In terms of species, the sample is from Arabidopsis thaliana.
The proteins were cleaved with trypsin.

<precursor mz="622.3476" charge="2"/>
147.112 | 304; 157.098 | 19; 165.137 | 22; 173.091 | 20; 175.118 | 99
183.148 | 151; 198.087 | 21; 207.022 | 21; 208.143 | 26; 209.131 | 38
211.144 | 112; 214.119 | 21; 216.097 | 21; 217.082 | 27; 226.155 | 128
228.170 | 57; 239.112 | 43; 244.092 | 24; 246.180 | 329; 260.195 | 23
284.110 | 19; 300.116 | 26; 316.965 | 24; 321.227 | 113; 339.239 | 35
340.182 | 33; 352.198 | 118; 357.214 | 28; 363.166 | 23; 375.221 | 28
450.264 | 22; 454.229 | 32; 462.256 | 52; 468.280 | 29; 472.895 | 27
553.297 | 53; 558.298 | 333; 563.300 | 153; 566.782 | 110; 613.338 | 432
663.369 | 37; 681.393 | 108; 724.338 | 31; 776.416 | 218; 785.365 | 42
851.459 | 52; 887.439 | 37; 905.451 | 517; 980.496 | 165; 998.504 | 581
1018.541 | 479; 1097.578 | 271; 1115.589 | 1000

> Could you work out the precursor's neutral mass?
It comes to 1242.681 Da, via (m/z − 1.00728) × 2.

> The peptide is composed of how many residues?
It contains 11 residues.

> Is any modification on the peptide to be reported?
No.

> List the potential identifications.
KPLENVTSEVK (firm)

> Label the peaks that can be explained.
147.112	y1
183.148	internal PL-CO
208.143	b2-H2O
209.131	b2-NH3
211.144	internal PL
214.119	internal NV
216.097	internal EN-CO
217.082	internal SE
226.155	b2
228.170	y2-H2O
244.092	internal EN
246.180	y2
321.227	b3-H2O
339.239	b3
357.214	y3-H2O
375.221	y3
450.264	b4-H2O
454.229	internal PLEN
462.256	y4
468.280	b4
553.297	internal PLENV
558.298	y10²⁺
563.300	y5
613.338	precursor-H2O²⁺
681.393	b6
776.416	y7
851.459	b8-H2O
887.439	y8-H2O
905.451	y8
980.496	b9-H2O
998.504	b9
1018.541	y9
1097.578	b10
1115.589	y10

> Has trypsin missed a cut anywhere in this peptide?
Missed sites: 0.

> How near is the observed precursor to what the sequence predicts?
-1.1 ppm, based on a calculated m/z of 622.3483.

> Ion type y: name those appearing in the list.
y1, y2, y3, y4, y5, y7, y8, y9 and y10.

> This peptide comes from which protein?
GBF-interacting protein 1 N-terminal domain-containing protein (Q9LVK1), residues 86 to 96 (shared; other genes: 2).